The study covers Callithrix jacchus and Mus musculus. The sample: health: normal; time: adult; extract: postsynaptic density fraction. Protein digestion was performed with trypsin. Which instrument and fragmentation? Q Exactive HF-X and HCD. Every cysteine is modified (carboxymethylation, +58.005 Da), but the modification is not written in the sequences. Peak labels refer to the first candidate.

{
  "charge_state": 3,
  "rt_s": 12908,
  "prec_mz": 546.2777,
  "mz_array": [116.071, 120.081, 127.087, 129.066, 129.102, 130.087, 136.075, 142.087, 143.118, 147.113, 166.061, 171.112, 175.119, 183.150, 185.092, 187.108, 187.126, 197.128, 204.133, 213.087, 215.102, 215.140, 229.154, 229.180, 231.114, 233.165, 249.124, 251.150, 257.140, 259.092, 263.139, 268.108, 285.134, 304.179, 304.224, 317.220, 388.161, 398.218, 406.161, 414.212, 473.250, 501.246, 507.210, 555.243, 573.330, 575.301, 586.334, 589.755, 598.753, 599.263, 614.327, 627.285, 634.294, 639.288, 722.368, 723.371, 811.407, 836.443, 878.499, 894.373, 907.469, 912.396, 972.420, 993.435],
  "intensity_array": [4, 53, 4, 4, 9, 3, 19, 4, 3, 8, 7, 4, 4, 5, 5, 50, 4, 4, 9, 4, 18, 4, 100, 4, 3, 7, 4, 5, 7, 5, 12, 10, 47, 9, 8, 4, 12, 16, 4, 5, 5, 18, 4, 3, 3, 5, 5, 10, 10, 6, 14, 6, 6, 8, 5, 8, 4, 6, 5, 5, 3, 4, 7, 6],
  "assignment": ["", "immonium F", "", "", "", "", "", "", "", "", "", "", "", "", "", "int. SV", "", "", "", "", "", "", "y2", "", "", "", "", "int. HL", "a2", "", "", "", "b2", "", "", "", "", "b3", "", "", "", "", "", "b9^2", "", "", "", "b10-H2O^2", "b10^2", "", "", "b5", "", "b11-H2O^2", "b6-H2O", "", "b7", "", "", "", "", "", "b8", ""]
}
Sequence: FHLNDLACHSVLPL (99%)
Modified residues: only the fixed ones
Chemical formula: C74H113N19O21S
Theoretical neutral mass: 1635.8079 Da
Precursor error: +2.0 ppm
Share of listed intensity explained: 51%
Order taken from the database: F1-H2, N4-D5, L6-A7, V11-L12, P13-L14